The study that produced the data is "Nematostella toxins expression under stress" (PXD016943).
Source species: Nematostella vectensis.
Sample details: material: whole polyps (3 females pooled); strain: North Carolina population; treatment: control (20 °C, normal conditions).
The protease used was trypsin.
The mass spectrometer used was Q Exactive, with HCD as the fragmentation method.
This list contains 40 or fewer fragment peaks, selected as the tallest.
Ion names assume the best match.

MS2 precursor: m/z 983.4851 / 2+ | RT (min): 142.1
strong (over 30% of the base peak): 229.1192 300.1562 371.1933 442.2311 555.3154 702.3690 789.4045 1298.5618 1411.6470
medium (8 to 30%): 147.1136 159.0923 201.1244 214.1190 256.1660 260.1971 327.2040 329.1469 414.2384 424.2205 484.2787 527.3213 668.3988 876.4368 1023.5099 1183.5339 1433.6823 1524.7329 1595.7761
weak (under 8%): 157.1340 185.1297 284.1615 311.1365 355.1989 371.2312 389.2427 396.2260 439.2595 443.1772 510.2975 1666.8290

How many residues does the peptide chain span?
Its length is 18 residues.

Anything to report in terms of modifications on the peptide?
Yep: carbamidomethylation on C9.

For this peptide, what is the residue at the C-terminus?
K (lysine).

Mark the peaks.
* 147.1136 = y1
* 157.1340 = int. LA-CO
* 185.1297 = int. LA
* 201.1244 = a2
* 214.1190 = int. AAA
* 229.1192 = b2
* 256.1660 = int. LAA
* 260.1971 = y2
* 300.1562 = b3
* 327.2040 = int. LAAA
* 371.1933 = b4
* 371.2312 = y3-H2O
* 389.2427 = y3
* 414.2384 = a5
* 424.2205 = b5-H2O
* 442.2311 = b5
* 443.1772 = int. PSEE
* 527.3213 = a6
* 555.3154 = b6
* 668.3988 = b7
* 702.3690 = y6
* 789.4045 = y7
* 876.4368 = y8
* 1023.5099 = y9
* 1183.5339 = y10
* 1298.5618 = y11
* 1411.6470 = y12
* 1524.7329 = y13
* 1595.7761 = y14

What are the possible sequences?
DLAAAILDC(cam)FSSPSEEIK, probability 0.99

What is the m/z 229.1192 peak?
The identity of the m/z 229.1192 peak is b2: the first 2 residues (DL), charge 1+.

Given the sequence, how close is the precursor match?
The m/z should be 983.4773 in theory, so the error is +7.9 ppm.